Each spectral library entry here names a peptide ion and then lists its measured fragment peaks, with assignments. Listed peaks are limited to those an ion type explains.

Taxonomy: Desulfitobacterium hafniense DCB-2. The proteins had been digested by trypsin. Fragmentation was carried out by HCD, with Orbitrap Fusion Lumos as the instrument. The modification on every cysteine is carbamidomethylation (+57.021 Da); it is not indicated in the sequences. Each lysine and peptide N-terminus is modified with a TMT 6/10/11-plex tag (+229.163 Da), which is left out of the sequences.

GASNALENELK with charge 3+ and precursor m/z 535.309
102.055;8.1 "imm. E"
216.099;4.4 "internal-EN-CO"
226.083;10.1 "internal-EN-H2O"
230.171;58.4 "cleaved tag"
244.094;7.5 "internal-EN"
358.230;7.2 "b2"
376.278;100.0 "y1"
445.263;9.3 "b3"
489.362;45.5 "y2"
531.311;8.0 "a4"
559.307;75.2 "b4"
600.395;6.2 "y3-H2O"
602.349;30.4 "a5"
618.405;13.4 "y3"
630.344;99.6 "b5"
715.429;9.4 "y4-NH3"
732.449;19.7 "y4"
743.427;22.3 "b6"
843.481;5.4 "y5-H2O"
844.471;12.3 "y5-NH3"
861.492;11.7 "y5"
872.470;12.8 "b7"
How sure: almost certain

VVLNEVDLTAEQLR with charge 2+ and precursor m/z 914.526
158.093;10.0 "y1-NH3"
175.119;35.6 "y1"
201.088;3.6 "internal-AE"
230.171;100.0 "cleaved tag"
244.093;7.5 "internal-NE"
258.109;4.3 "internal-EQ"
271.177;7.8 "y2-NH3"
288.204;6.5 "y2"
301.245;50.4 "a1"
329.147;5.2 "internal-AEQ"
329.240;83.7 "b1"
343.163;4.0 "internal-NEV"
357.178;4.2 "internal-LNE"
399.236;4.2 "y3-NH3"
400.314;10.2 "a2"
416.263;21.4 "y3"
428.309;54.6 "b2"
456.247;4.7 "internal-VLNE"
458.190;4.9 "internal-NEVD"
513.398;4.7 "a3"
541.394;21.6 "b3"
545.306;4.4 "y4"
616.343;6.9 "y5"
655.436;16.3 "b4"
717.391;7.8 "y6"
756.485;6.0 "a5"
784.480;27.0 "b5"
830.476;58.9 "y7"
883.549;9.9 "b6"
906.021;3.8 "precursor-NH3^2"
945.502;11.6 "y8"
998.576;31.7 "b7"
1044.571;11.7 "y9"
1045.574;15.1 "y9+i"
1173.615;4.9 "y10"
1270.635;4.8 "y11-NH3"
1271.633;7.1 "y11-NH3+i"
1287.656;11.3 "y11"
1400.741;13.4 "y12"
1499.810;8.8 "y13"
How sure: almost certain

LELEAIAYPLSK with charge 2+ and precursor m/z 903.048
136.076;31.7 "imm. Y"
230.171;100.0 "cleaved tag"
315.261;15.2 "a1"
376.277;22.3 "y1"
444.304;14.1 "a2"
463.310;16.4 "y2"
472.300;42.6 "b2"
585.385;20.1 "b3"
673.447;52.9 "y4"
714.427;63.6 "b4"
785.464;56.2 "b5"
836.512;27.5 "y5"
898.550;30.6 "b6"
907.550;14.4 "y6"
969.586;42.7 "b7"
How sure: almost certain

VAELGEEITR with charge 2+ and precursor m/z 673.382
102.055;9.6 "imm. E"
112.087;3.7 "imm. R-NH3"
143.118;3.4 "internal-LG-CO"
158.093;13.0 "y1-NH3"
159.077;3.4 "internal-GE-CO"
171.113;4.9 "internal-LG"
173.093;3.0 "internal-AE-CO"
175.120;45.3 "y1"
187.072;16.1 "internal-GE"
197.129;3.3 "internal-IT-H2O"
201.088;8.8 "internal-AE"
215.140;8.6 "internal-IT"
230.171;100.0 "cleaved tag"
259.094;6.5 "internal-EE"
259.141;20.2 "y2-NH3"
276.168;8.8 "y2"
298.105;3.1 "internal-GEE-H2O"
300.157;9.1 "internal-ELG"
301.245;28.1 "a1"
314.172;3.2 "internal-AEL"
316.115;13.1 "internal-GEE"
329.240;28.7 "b1"
371.194;3.5 "internal-AELG"
372.226;4.8 "y3-NH3"
372.282;3.5 "a2"
389.252;17.3 "y3"
400.278;16.5 "b2"
429.200;10.3 "internal-ELGE"
501.326;9.9 "a3"
518.296;16.4 "y4"
529.321;44.9 "b3"
614.411;4.2 "a4"
642.405;19.4 "b4"
699.427;31.5 "b5"
704.360;11.4 "y6"
800.475;13.5 "a6"
817.444;28.1 "y7"
828.470;40.7 "b6"
928.476;2.9 "y8-H2O"
929.517;12.1 "a7"
946.486;9.9 "y8"
957.513;42.2 "b7"
1017.524;40.6 "y9"
1070.597;5.6 "b8"
How sure: almost certain

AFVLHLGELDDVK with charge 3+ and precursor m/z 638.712
110.072;94.5 "imm. H"
171.114;4.2 "internal-LG"
187.073;2.9 "internal-GE"
223.157;8.9 "internal-LH-CO"
229.120;1.0 "internal-LD"
230.172;26.8 "cleaved tag"
251.152;10.4 "internal-LH"
273.215;4.7 "a1"
300.158;6.3 "internal-LGE"
301.210;15.2 "b1"
308.174;1.6 "internal-HLG"
344.148;2.4 "internal-LDD"
364.237;1.4 "internal-LHL"
376.280;35.6 "y1"
399.251;40.7 "b5^2"
420.285;6.0 "a2"
437.219;2.1 "internal-HLGE"
448.280;39.0 "b2"
455.794;5.8 "b6^2"
475.349;39.9 "y2"
484.305;10.2 "b7^2"
519.355;11.5 "a3"
547.350;76.1 "b3"
548.827;8.0 "b8^2"
590.377;19.5 "y3"
632.440;6.3 "a4"
660.435;100.0 "b4"
662.884;1.0 "b10^2"
663.384;1.2 "b10^2+i"
705.405;16.9 "y4"
720.398;1.8 "b11^2"
769.500;3.0 "a5"
797.495;5.7 "b5"
818.490;9.4 "y5"
929.524;1.1 "y6-H2O"
947.534;3.2 "y6"
986.545;1.7 "y7-H2O"
1004.556;18.0 "y7"
1117.641;5.5 "y8"
How sure: almost certain

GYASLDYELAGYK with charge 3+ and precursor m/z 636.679
102.055;3.9 "imm. E"
136.076;48.6 "imm. Y"
157.134;2.1 "internal-LA-CO"
185.129;1.6 "internal-LA"
201.124;1.1 "internal-SL"
229.119;3.0 "internal-LD"
230.171;13.4 "cleaved tag"
251.104;7.9 "internal-DY-CO"
265.120;2.1 "internal-YE-CO"
279.099;2.2 "internal-DY"
287.193;2.3 "b1"
293.115;7.1 "internal-YE"
316.152;2.6 "internal-SLD"
376.278;23.9 "y1"
408.142;1.6 "internal-DYE"
422.263;2.7 "a2"
450.258;6.6 "b2"
493.300;2.0 "a3"
521.295;12.3 "b3"
539.342;16.5 "y2"
580.333;2.2 "a4"
590.317;8.6 "b4-H2O"
596.364;52.7 "y3"
608.328;22.6 "b4"
667.401;30.9 "y4"
693.417;3.6 "a5"
703.402;2.7 "b5-H2O"
721.412;10.7 "b5"
780.486;8.0 "y5"
818.429;2.2 "b6-H2O"
836.439;100.0 "b6"
909.529;1.5 "y6"
971.508;3.6 "a7"
999.503;16.9 "b7"
1100.552;6.3 "a8"
1128.546;27.0 "b8"
How sure: almost certain